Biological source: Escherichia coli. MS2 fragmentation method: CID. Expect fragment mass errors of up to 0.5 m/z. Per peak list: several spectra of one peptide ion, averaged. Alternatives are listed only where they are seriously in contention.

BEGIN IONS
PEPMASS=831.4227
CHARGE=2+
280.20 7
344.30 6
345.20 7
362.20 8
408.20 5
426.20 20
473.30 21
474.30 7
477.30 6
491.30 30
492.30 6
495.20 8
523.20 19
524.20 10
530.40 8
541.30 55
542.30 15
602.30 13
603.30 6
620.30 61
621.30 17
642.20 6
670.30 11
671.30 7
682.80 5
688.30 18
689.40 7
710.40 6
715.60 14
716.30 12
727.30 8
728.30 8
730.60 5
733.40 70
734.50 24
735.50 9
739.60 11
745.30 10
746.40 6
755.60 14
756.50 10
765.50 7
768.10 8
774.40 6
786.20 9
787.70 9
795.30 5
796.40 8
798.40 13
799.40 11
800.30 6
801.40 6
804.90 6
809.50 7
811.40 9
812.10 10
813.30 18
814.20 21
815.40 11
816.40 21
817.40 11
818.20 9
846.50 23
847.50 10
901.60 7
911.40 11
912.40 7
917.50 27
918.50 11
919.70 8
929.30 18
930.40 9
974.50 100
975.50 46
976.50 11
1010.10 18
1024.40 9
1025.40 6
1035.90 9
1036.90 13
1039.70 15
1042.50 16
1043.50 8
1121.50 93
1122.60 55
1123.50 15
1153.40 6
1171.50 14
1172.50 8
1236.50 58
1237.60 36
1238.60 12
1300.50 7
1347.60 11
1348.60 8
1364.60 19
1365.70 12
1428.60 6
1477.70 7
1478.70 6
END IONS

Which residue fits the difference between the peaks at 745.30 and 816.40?
The residue matching the gap of 71.10 is alanine (A), residue mass 71.04.

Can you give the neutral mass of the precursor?
1660.831 Da, found by subtracting 1.00728 from the m/z and multiplying the difference by 2.

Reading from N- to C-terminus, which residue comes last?
K, that is, lysine.

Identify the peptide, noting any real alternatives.
* PSLQDFGALLEEQSK (confidence 99%)

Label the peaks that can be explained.
362.20 (y3), 491.30 (y4), 620.30 (y5), 733.40 (y6), 846.50 (y7), 917.50 (y8), 974.50 (y9), 1121.50 (y10), 1236.50 (y11), 1364.60 (y12), 682.80 (y12^2), 1477.70 (y13), 739.60 (y13^2), 426.20 (b4), 541.30 (b5), 688.30 (b6), 745.30 (b7), 816.40 (b8), 1042.50 (b10), 1171.50 (b11), 1300.50 (b12), 1428.60 (b13), 344.30 (y3-18), 345.20 (y3-17), 602.30 (y5-18), 716.30 (y6-17), 1347.60 (y12-17), 280.20 (b3-18), 408.20 (b4-18), 523.20 (b5-18), 670.30 (b6-18), 727.30 (b7-18), 798.40 (b8-18), 911.40 (b9-18), 492.30 (y4 iso1), 542.30 (b5 iso1), 621.30 (y5 iso1), 689.40 (b6 iso1), 734.50 (y6 iso1), 817.40 (b8 iso1), 847.50 (y7 iso1), 918.50 (y8 iso1), 975.50 (y9 iso1), 1043.50 (b10 iso1), 1122.60 (y10 iso1), 1172.50 (b11 iso1), 1237.60 (y11 iso1), 1348.60 (y12-17 iso1), 1365.70 (y12 iso1), 1478.70 (y13 iso1)

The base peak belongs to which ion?
The peak at m/z 974.50 is the ion y9, which here means the last 9 residues (GALLEEQSK), charge 1+.